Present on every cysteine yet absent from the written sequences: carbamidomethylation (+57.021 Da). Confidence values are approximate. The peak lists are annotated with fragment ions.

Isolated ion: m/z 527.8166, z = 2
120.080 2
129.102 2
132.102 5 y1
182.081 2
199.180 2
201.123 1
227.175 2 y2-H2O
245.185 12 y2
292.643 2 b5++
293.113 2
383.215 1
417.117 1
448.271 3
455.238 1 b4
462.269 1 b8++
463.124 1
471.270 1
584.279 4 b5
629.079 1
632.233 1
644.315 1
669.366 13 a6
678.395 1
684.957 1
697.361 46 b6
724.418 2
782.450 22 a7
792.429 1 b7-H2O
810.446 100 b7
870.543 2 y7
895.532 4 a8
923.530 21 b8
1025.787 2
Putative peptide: SPNREIIIL
Probability correct: 99%
Modifications: none
Molecular formula: C47H83N13O14
Calculated mass: 1053.6182 Da
Share of listed intensity explained: 89%
Source protein: Triacylglycerol hydrolase DDHD2 (DDHD2, O94830)
Position in protein: 155-163
Precursor neutral mass: 1053.619 Da
Stretches of unproven order: S1-P2, N3-R4

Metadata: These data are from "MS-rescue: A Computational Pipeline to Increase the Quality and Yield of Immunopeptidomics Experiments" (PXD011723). The analysed material came from Homo sapiens. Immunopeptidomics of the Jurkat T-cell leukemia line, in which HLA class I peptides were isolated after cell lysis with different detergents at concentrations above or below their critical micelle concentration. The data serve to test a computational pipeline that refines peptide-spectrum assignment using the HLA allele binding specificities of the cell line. The analysis was done without digesting the sample with a protease. Measured on Orbitrap Fusion Lumos.